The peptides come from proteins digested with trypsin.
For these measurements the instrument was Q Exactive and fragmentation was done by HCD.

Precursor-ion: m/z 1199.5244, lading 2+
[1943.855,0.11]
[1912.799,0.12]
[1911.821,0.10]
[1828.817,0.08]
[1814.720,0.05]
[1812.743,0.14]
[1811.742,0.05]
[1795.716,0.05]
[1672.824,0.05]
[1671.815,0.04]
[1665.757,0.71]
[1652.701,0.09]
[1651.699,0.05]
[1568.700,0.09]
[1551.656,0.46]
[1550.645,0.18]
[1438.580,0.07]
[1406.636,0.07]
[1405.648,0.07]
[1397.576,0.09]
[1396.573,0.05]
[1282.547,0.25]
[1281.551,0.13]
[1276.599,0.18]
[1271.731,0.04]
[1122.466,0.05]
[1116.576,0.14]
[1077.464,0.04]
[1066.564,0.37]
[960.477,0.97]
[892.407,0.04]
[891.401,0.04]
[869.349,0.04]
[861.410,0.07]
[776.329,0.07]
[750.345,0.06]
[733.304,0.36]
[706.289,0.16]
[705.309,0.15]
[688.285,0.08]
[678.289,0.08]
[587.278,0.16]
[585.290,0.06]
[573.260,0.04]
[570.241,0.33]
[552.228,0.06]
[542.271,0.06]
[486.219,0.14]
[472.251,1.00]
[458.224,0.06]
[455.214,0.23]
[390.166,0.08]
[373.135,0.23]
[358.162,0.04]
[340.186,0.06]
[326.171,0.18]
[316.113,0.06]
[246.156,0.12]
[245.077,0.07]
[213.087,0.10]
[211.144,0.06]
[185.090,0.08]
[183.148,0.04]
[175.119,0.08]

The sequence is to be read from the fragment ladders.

Precursor at m/z 1199.5244 and 2+, hence neutral mass 2397.034 Da.

y ions: C-terminus first, starting mass water plus a proton (19.018):
y1 175.119: +156.101 = R
y2 246.156: +71.037 = A
y4 472.251: +226.095 = a gap consistent with E + P
y5 587.278: +115.027 = D
y6 750.345: +163.067 = Y
y8 960.477: +210.132 = a gap consistent with L/I + P
y? 1116.576: +156.099 = a gap consistent with R, or G + V
y? 1276.599: +160.023 = C(+57.02)
y? 1405.648: +129.049 = E
y? 1568.700: +163.052 = Y
y? 1665.757: +97.057 = P
y? 1828.817: +163.060 = Y
y? 1943.855: +115.038 = D
Taking the last y ion from MH+ leaves 454.19 = an unresolved gap

b series, reading in from the N-terminus, initial value a proton (1.007):
b2 213.087: +212.080 = a gap consistent with D + P
b3 326.171: +113.084 = L/I
b4 455.214: +129.043 = E
b5 570.241: +115.027 = D
b6 733.304: +163.063 = Y
b? 1122.466: +389.162 = an unresolved gap
b? 1438.580: +316.114 = a gap consistent with C(+57.02) + R

What the steps support is [212.080 Da]LEDYPYEC[Carbamidomethyl][156.099 Da][210.132 Da]YD[226.095 Da]AR; they leave the rest open. Leu and Ile weigh the same, so both are written L.

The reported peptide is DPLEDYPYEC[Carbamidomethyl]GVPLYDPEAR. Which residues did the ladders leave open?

- DP: calculated 212.080, observed 212.080
- GV: calculated 156.090, observed 156.099
- PL: calculated 210.137, observed 210.132
- PE: calculated 226.095, observed 226.095
Whole peptide: calculated 2397.047 Da, measured 2397.034.

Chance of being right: 90%
Ions assigned: {"175.119": "y1", "246.156": "y2", "472.251": "y4", "587.278": "y5", "750.345": "y6", "960.477": "y8", "1116.576": "y10", "1276.599": "y11", "1405.648": "y12", "1568.700": "y13", "1665.757": "y14", "1828.817": "y15", "1943.855": "y16", "213.087": "b2", "326.171": "b3", "455.214": "b4", "570.241": "b5", "733.304": "b6", "1122.466": "b9", "1438.580": "b12", "552.228": "b5-H2O", "185.090": "a2", "705.309": "a6", "183.148": "PL-CO internal", "211.144": "PL internal", "245.077": "ED internal", "340.186": "PLE internal", "358.162": "LED internal", "390.166": "PYE internal", "706.289": "PYEC[Carbamidomethyl]GV internal"}